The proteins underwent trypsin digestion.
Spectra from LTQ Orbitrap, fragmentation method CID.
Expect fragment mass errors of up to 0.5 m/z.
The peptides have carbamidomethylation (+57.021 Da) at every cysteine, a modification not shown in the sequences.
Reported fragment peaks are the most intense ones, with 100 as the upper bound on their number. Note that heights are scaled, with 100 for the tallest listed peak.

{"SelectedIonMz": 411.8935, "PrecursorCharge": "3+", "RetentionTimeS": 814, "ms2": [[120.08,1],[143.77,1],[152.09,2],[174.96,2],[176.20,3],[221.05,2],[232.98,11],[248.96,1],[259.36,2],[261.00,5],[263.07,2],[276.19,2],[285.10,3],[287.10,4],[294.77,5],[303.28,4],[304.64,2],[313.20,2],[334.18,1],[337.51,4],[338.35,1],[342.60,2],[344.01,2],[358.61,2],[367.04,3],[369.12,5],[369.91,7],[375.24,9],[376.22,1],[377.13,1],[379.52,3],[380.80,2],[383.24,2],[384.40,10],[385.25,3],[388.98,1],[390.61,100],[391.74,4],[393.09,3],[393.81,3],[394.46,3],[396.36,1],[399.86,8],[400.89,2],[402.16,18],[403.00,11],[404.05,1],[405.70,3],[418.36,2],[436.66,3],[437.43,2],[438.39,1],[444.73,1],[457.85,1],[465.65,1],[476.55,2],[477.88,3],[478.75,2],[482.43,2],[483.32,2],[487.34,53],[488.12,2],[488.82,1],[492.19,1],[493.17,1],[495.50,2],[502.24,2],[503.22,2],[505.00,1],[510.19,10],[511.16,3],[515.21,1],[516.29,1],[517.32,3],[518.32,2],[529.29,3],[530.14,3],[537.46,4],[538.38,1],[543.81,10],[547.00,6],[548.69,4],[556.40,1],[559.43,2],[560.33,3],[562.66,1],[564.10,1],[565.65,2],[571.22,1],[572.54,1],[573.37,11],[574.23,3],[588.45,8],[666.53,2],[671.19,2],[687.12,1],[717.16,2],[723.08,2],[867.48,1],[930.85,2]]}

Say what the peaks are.
232.98 a2
261.00 b2
294.77 y5++
303.28 y2
487.34 y9++
517.32 y4
543.81 y10++
588.45 y5

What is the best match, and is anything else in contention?
M(ox)ITNAVAVDKR (very high, 99%)

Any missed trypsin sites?
Count: 1. Location: after K10.

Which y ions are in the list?
y2, y4, y5, y9 and y10.